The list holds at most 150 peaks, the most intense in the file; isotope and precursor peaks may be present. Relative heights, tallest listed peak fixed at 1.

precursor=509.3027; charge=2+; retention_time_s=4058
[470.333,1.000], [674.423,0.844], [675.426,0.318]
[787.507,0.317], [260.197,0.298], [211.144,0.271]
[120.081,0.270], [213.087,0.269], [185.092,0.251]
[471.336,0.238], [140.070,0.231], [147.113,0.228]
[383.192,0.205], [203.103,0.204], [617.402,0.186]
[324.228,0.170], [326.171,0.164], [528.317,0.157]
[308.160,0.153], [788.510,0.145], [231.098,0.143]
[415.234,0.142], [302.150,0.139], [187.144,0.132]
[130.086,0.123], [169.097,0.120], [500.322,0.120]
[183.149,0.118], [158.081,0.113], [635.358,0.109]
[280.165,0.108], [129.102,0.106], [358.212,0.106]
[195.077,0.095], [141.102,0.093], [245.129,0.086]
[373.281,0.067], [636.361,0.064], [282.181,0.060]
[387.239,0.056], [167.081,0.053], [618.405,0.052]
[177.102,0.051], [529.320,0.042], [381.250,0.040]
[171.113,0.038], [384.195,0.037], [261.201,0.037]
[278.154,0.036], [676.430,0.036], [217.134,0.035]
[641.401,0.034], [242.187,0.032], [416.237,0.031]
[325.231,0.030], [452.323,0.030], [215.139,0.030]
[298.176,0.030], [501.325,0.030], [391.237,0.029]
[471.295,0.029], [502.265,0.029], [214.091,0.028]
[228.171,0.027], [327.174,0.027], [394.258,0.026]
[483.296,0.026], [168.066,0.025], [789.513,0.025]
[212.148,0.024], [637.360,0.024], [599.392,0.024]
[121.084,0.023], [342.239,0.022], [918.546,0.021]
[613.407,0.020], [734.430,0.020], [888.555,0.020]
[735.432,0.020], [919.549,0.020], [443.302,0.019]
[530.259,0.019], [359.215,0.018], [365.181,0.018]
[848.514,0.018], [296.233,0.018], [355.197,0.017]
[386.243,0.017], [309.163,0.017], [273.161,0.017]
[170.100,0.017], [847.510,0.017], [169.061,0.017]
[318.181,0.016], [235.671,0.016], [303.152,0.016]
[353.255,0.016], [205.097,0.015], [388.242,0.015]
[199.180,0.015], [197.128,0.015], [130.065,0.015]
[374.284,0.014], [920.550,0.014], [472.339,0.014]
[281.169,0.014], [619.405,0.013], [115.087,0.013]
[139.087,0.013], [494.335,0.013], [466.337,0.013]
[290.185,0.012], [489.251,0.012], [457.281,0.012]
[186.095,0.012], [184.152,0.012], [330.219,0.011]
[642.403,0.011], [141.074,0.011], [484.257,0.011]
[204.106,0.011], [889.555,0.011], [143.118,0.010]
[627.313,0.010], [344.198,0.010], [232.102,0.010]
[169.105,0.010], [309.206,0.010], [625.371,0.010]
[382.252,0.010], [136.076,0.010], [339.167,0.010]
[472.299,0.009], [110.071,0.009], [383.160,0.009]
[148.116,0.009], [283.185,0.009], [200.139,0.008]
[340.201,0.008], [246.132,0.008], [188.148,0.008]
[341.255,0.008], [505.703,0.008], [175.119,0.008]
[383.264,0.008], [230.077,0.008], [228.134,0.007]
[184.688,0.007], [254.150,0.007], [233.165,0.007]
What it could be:
* ETLGFPLLK (secure)
Molecular formula: C49H80N10O13
Precursor mass error: +0.2 ppm
Bond coverage: 8 of 8
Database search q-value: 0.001
Species: Dehalobacter restrictus
Observed mass: 1016.591 Da
Explained peaks: 120.08 = imm(F), 121.08 = imm(F)+i, 129.10 = y1-18, 130.09 = y1-17, 143.12 = internal-LG-28, 147.11 = y1, 148.12 = y1+i, 171.11 = internal-LG, 177.10 = internal-GF-28, 183.15 = internal-PL-28, 184.15 = internal-PL-28+i, 187.14 = internal-TL-28, 188.15 = internal-TL-28+i, 197.13 = internal-TL-18, 203.10 = a2, 204.11 = a2+i, 205.10 = internal-GF, 211.14 = internal-PL, 212.15 = internal-PL+i, 213.09 = b2-18, 214.09 = b2-18+i, 215.14 = internal-TL, 217.13 = internal-FP-28, 231.10 = b2, 232.10 = b2+i, 235.67 = y4^2, 242.19 = y2-18, 245.13 = internal-FP, 246.13 = internal-FP+i, 260.20 = y2, 261.20 = y2+i, 302.15 = internal-GFP, 303.15 = internal-GFP+i, 309.21 = y5^2, 318.18 = internal-LGF, 324.23 = internal-PLL, 325.23 = internal-PLL+i, 326.17 = b3-18, 327.17 = b3-18+i, 358.21 = internal-FPL, 359.22 = internal-FPL+i, 373.28 = y3, 374.28 = y3+i, 383.19 = b4-18, 384.20 = b4-18+i, 394.26 = y7^2, 415.23 = internal-LGFP, 416.24 = internal-LGFP+i, 452.32 = y4-18, 470.33 = y4, 471.30 = internal-FPLL, 471.34 = y4+i, 472.30 = internal-FPLL+i, 472.34 = y4+2i, 530.26 = b5-18, 617.40 = y5, 618.41 = y5+i, 619.41 = y5+2i, 627.31 = b6-18, 674.42 = y6, 675.43 = y6+i, 676.43 = y6+2i, 787.51 = y7, 788.51 = y7+i, 789.51 = y7+2i, 888.56 = y8, 889.56 = y8+i

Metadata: The sample was prepared from Dehalobacter restrictus. The proteins had been digested by trypsin. Acquisition details: instrument Orbitrap Exploris 480, fragmentation HCD.